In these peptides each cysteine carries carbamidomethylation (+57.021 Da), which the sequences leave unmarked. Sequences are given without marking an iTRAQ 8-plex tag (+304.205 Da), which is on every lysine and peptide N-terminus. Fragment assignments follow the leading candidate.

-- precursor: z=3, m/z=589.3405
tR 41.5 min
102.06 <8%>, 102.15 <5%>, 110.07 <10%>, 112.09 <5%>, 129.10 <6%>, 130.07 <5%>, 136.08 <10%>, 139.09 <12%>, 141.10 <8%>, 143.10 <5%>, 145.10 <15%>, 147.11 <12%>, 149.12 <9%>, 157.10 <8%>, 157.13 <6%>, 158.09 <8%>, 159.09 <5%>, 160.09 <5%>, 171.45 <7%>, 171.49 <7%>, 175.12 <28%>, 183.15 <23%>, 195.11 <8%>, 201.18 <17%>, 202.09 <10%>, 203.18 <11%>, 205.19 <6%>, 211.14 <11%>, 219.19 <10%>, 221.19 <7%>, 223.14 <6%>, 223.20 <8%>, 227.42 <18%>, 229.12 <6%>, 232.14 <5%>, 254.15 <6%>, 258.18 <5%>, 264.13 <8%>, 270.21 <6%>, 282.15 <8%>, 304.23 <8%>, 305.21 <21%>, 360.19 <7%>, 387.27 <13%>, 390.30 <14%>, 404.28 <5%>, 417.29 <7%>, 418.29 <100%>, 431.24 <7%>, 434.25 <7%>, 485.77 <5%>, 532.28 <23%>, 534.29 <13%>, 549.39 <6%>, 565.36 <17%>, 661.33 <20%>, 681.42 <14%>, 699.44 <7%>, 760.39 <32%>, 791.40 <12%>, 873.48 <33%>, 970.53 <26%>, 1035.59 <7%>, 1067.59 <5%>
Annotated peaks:
| m/z | ion |
|---|---|
| 175.12 | y1 |
| 232.14 | y2 |
| 360.19 | y3 |
| 431.24 | y4 |
| 532.28 | y5 |
| 661.33 | y6 |
| 760.39 | y7 |
| 873.48 | y8 |
| 970.53 | y9 |
| 485.77 | y9++ |
| 1067.59 | y10 |
| 534.29 | y10++ |
| 418.29 | b1 |
| 699.44 | b4 |
| 158.09 | y1-NH3 |
| 681.42 | b4-H2O |
| 390.30 | a1 |
| 183.15 | internal PI-CO |
| 195.11 | internal PP |
| 211.14 | internal PI |
| 229.12 | internal VE |
| 264.13 | internal PPS-H2O |
| 282.15 | internal PPS |
| 102.06 | E immonium |
| 112.09 | R-NH3 immonium |
Assignment: LPPSPPIVETAQGR
Posterior probability: 99%
Mods: only the fixed ones
Calculated monoisotopic mass: 1765.0041 Da
Cleavages seen: 11 of 13
Protein: Carboxylic ester hydrolase (LOC102188340, A0A452G5N9)
Taxon: Capra hircus

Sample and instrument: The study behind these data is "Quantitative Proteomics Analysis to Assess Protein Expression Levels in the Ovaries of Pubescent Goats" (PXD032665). This sample is of Capra hircus origin. Experimental condition: strain: Anhui white goat; material: ovary; itraq mix: prepubertal and pubertal ovaries. Proteolysis was carried out with trypsin. MS/MS acquired on Q Exactive HF.